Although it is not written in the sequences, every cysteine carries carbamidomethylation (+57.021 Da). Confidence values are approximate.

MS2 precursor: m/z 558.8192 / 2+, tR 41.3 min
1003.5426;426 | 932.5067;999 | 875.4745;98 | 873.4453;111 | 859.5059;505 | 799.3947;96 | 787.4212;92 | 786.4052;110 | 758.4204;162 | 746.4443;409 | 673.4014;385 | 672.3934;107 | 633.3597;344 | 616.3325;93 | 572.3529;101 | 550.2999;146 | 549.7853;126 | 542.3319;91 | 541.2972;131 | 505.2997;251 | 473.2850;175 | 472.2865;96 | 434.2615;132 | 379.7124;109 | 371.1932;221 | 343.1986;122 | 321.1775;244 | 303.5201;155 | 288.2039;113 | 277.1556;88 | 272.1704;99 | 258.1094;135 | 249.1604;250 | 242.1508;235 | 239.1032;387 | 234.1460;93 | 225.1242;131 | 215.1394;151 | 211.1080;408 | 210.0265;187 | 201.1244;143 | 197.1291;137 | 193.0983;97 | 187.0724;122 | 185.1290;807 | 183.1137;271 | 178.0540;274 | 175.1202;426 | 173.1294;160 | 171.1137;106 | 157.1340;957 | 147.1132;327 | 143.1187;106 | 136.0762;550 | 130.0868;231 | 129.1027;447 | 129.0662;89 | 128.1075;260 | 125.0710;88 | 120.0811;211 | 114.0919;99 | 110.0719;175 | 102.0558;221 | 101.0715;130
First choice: LAGEIQALSSK
Estimated probability: 99%
Elemental formula: C48H85N13O17; Precursor mass error: +4.7 ppm; Backbone bonds with an ion: 10 of 10; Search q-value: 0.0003; From protein: 3-phosphoshikimate 1-carboxyvinyltransferase (aroA, A0ABT6TJL7); Position in protein: 11-21; Stretches of unproven order: none
Marked peaks: 147.11 [y1], 234.15 [y2], 321.18 [y3], 434.26 [y4], 505.30 [y5], 633.36 [y6], 746.44 [y7], 932.51 [y9], 1003.54 [y10], 185.13 [b2], 242.15 [b3], 371.19 [b4], 129.10 [y1-H2O], 130.09 [y1-NH3], 616.33 [y6-NH3], 157.13 [a2], 343.20 [a4], 550.30 [precursor-NH3^2+], 129.07 [int(AG)], 173.13 [int(LS-CO)], 183.11 [int(LS-H2O)], 187.07 [int(GE)], 201.12 [int(LS)], 258.11 [int(AGE)], 101.07 [imm(Q)], 102.06 [imm(E)]

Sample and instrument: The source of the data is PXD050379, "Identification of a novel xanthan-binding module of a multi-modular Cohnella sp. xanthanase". Source organism: Cohnella sp. A xanthan-degrading Cohnella sp. isolate from spoiled food thickener was grown on LB, glucose mineral medium or xanthan mineral medium. Culture supernatant secretomes (three biological replicates per medium) were compared by label-free proteomics to find xanthan-induced enzymes, leading to the xanthanase CspXan9 and its novel CBM66 xanthan-binding module. Culture supernatants in LDS buffer, short NuPAGE run, in-gel trypsin digestion; nanoLC C18 110 min gradient on Q Exactive HF-X, positive DDA HCD; MaxQuant LFQ. Experimental condition: strain: 56 VKM B-36720; genome: JAZDQE000000000; material: culture supernatant (secretome); extract: in-gel tryptic digest. Protease for the digest: trypsin. Ions fragmented via HCD.